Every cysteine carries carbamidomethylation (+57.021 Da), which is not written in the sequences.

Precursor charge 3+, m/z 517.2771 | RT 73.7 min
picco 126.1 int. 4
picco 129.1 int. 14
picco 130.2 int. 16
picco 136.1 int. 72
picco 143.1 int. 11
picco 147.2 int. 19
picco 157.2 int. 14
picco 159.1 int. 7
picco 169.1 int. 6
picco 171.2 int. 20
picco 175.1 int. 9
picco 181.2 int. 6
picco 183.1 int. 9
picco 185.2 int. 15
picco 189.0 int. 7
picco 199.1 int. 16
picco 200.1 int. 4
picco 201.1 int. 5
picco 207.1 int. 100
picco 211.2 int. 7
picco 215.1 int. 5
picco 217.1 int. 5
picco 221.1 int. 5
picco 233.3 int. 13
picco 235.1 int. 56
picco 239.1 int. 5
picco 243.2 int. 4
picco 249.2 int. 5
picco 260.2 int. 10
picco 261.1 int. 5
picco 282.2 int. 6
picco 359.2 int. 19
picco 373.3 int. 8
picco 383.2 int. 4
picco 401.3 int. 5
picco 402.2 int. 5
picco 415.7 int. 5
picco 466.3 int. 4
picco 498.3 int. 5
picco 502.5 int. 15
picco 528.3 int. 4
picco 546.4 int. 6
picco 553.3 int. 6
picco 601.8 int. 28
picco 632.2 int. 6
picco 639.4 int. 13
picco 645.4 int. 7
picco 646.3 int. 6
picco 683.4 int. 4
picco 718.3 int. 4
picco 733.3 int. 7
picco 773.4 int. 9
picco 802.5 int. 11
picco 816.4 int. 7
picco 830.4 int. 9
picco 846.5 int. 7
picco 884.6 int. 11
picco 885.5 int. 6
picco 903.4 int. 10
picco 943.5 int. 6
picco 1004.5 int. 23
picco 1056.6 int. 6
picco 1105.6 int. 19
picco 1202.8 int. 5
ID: AYLPTTTYHEILK
Match probability: 99%
Alternatives: -
Mass error: -6.0 ppm | Matched intensity: 57% | Species: Prymnesium parvum | Measured neutral mass: 1548.809 Da | Residues the ladder does not order: A1-Y2, H9-E10
Peak identities:
| m/z | ion |
|---|---|
| 129.1 | y1-H2O |
| 130.2 | y1-NH3 |
| 136.1 | Y immonium |
| 147.2 | y1 |
| 207.1 | a2 |
| 217.1 | b2-H2O |
| 235.1 | b2 |
| 243.2 | y2-NH3 |
| 260.2 | y2 |
| 373.3 | y3 |
| 502.5 | y4 or y8 2+ |
| 528.3 | b5-H2O |
| 546.4 | b5 |
| 553.3 | y9 2+ |
| 601.8 | y10 2+ |
| 639.4 | y5 |
| 802.5 | y6 |
| 903.4 | y7 |
| 1004.5 | y8 |
| 1105.6 | y9 |
| 1202.8 | y10 |

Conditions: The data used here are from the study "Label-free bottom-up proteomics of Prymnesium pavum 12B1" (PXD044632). Species of origin: Prymnesium parvum. Proteolytic enzyme: trypsin. Spectra from Orbitrap Fusion, fragmentation method HCD. MS2 resolution: low (0.5 m/z tolerance).